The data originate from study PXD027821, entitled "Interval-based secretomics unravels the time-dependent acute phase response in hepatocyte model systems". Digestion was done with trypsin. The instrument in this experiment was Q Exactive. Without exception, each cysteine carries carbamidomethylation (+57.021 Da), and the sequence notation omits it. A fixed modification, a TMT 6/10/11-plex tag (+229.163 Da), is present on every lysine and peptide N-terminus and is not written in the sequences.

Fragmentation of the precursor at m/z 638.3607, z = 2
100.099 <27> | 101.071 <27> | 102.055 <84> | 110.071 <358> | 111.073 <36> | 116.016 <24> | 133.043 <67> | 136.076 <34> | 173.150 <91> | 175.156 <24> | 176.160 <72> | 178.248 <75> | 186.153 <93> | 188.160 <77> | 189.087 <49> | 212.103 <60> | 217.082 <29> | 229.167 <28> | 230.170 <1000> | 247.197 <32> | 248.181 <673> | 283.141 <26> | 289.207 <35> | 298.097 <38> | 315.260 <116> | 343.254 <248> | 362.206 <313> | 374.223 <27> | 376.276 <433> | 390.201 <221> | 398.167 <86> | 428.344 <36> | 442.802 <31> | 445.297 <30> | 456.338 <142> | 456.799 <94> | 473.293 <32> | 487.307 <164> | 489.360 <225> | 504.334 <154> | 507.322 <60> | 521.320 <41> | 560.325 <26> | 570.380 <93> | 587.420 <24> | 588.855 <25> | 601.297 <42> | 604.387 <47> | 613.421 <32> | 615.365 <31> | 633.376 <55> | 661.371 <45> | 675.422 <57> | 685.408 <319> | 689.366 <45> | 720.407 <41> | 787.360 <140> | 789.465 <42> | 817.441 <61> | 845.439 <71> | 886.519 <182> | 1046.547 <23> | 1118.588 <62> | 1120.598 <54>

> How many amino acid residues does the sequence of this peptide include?
Residues: 7.

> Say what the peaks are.
ion	m/z
y1	376.276
y2	489.360
y3	604.387
y4	675.422
y5	789.465
y6	886.519
b1	390.201
b3	601.297
b5	787.360
a1	362.206
int(PNA)	283.141
int(PNAD)	398.167
C(cam) immonium	133.043
whole tag	230.170

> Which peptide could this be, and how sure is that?
CPNADLK
Probability correct: 99%

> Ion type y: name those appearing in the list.
y1, y2, y3, y4, y5 and y6.

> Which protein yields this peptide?
Aldehyde oxidase (AOX1, Q06278), residues 400 to 406.

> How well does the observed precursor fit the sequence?
Calculated m/z 638.3602 implies an error of +0.8 ppm.